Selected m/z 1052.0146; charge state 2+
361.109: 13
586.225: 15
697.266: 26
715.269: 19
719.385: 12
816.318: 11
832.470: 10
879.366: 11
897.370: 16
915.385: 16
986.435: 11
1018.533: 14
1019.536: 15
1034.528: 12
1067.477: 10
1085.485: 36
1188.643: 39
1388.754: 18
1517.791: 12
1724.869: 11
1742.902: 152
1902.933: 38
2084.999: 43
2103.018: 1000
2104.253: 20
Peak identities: 719.385 = y7, 832.470 = y8 +L, 1018.533 = y10 +GE, 1188.643 = y12 +AV, 1388.754 = y14 +TV, 1517.791 = y15 +E, 1742.902 = y18 +PGA, 1902.933 = y19 +C[+57.0215], 361.109 = b3 +EAC[+57.0215], 586.225 = b6 +PGA, 715.269 = b7 +E, 816.318 = b8 +T, 915.385 = b9 +V, 1085.485 = b11 +AV, 697.266 = b7-H2O, 897.370 = b9-H2O, 1067.477 = b11-H2O, 2103.018 = p, 1019.536 = y10 iso1
Top candidate: EAC[+57.0215]PGAETVAVGELGTIAETK (confident, 99%)
Chemical formula: C88H147N23O34S; Monoisotopic mass: 2102.0202 Da; Mass error: -2.6 ppm; Backbone bonds with an ion: 9 of 20; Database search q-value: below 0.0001; From protein: Short chain dehydrogenase (PDIGIT_LOCUS4253, A0A9W4U831); Residues: 45-65; Measured neutral mass: 2102.015 Da

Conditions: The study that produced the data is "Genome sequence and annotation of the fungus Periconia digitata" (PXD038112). The sample was obtained from Periconia digitata. Enzyme used for proteolysis: trypsin. Acquisition was done on timsTOF Pro.